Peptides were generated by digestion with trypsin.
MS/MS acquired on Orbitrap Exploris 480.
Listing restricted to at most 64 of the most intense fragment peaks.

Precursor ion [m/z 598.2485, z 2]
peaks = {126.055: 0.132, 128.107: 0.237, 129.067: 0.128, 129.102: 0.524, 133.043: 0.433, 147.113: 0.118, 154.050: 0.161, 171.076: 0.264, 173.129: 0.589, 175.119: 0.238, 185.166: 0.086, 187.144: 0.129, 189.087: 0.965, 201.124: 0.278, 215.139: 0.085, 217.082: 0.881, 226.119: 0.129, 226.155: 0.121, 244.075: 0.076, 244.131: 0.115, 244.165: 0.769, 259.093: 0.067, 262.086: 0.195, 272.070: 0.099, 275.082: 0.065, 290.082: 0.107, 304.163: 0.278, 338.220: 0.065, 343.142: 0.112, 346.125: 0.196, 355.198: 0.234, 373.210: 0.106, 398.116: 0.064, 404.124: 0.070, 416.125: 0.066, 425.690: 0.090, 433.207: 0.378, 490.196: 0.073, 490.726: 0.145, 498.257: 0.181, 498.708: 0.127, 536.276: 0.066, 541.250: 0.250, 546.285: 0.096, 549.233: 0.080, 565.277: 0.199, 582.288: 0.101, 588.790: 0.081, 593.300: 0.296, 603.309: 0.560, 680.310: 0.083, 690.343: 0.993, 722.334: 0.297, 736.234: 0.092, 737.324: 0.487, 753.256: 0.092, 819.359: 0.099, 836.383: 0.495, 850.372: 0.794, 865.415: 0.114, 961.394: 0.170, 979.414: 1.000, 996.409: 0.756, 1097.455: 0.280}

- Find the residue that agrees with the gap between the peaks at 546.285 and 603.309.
  The step is 57.024; glycine (G) has residue mass 57.021 and matches it.

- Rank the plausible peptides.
  SEEC[Carbamidomethyl]SGLEER (prob. 0.99)

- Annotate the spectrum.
  133.043  imm C(cam)
175.119  y1
189.087  a2
217.082  b2
304.163  y2
346.125  b3
425.690  y7++
433.207  y3
546.285  y4
603.309  y5
690.343  y6
850.372  y7
979.414  y8